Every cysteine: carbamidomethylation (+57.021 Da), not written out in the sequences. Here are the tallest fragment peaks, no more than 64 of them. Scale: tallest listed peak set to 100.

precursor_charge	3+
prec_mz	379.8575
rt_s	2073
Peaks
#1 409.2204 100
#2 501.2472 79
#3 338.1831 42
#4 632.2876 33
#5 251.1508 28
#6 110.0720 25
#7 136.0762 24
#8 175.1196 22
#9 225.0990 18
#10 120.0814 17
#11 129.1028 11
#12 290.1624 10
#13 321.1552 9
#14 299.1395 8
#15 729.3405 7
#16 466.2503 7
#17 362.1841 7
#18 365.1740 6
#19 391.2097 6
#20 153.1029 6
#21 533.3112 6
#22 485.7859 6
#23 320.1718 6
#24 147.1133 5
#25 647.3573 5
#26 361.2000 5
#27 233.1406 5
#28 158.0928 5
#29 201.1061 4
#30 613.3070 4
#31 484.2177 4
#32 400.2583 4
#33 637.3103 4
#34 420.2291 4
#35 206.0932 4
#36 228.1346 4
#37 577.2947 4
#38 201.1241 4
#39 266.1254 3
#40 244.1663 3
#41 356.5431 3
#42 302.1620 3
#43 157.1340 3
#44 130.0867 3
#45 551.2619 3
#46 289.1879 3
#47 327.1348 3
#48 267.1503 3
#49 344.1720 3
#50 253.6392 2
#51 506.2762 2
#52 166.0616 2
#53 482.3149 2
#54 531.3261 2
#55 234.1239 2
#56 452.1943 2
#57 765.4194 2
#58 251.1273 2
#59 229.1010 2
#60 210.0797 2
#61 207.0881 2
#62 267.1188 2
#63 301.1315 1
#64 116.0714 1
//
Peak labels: 409.2204 -> b(4), 501.2472 -> y(3), 338.1831 -> b(3), 632.2876 -> y(4), 110.0720 -> imm. H, 136.0762 -> imm. Y, 175.1196 -> y(1), 225.0990 -> b(2), 321.1552 -> y(2)-17, 299.1395 -> int. YY-28, 729.3405 -> y(5), 365.1740 -> y(5)(2+), 391.2097 -> b(4)-18, 320.1718 -> b(3)-18, 158.0928 -> y(1)-17, 201.1061 -> int. PM-28, 484.2177 -> y(3)-17, 637.3103 -> b(6), 201.1241 -> int. SL, 327.1348 -> int. YY, 253.6392 -> b(5)(2+), 506.2762 -> b(5), 251.1273 -> y(3)(2+), 229.1010 -> int. PM, 207.0881 -> b(2)-18
Peptide: HSLAPMYYR
Est. probability: 99%
Chemical formula: C52H76N14O13S
Theoretical neutral mass: 1136.5437 Da
Error: +6.1 ppm
Measured neutral mass: 1136.551 Da

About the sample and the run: The biological material was derived from Homo sapiens. Fragment ions were generated by HCD.